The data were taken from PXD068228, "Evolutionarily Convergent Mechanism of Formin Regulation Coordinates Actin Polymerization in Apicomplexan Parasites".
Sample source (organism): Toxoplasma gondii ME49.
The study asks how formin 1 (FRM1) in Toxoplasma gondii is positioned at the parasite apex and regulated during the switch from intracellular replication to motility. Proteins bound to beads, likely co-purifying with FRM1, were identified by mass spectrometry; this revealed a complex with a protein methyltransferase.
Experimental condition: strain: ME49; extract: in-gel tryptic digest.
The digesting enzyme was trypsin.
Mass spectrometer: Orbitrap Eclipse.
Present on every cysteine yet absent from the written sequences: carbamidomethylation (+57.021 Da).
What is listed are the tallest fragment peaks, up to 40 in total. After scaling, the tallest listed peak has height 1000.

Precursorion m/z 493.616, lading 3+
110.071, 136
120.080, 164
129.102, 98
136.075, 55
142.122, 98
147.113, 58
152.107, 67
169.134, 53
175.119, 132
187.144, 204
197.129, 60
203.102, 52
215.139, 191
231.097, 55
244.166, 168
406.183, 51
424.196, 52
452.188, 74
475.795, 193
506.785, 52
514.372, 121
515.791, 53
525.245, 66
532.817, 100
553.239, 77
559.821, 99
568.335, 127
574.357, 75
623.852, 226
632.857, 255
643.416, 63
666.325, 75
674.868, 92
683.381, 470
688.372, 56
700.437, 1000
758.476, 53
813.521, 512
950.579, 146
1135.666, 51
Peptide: LTEANHIGEILLR [0.50] or LTEANHIGELLLR [0.50]
Measured neutral mass: 1477.826 Da
Peak annotations under the best match:
m/z 700.44: y6+
m/z 813.52: y7+
m/z 683.38: y12++
m/z 632.86: y11++
m/z 623.85: y11-H2O++
m/z 187.14: a2+
m/z 475.80: y8++
m/z 215.14: b2+
m/z 950.58: y8+
m/z 110.07: immonium H
m/z 175.12: y1+
m/z 568.34: y10++
m/z 514.37: y4+
m/z 532.82: y9++
m/z 559.82: y10-NH3++
m/z 674.87: y12-NH3++
m/z 666.33: b6+
m/z 452.19: int(EANH)
m/z 643.42: y5+
m/z 197.13: b2-H2O+
m/z 231.10: int(TE)
m/z 203.10: int(TE-CO)
m/z 1135.67: y10+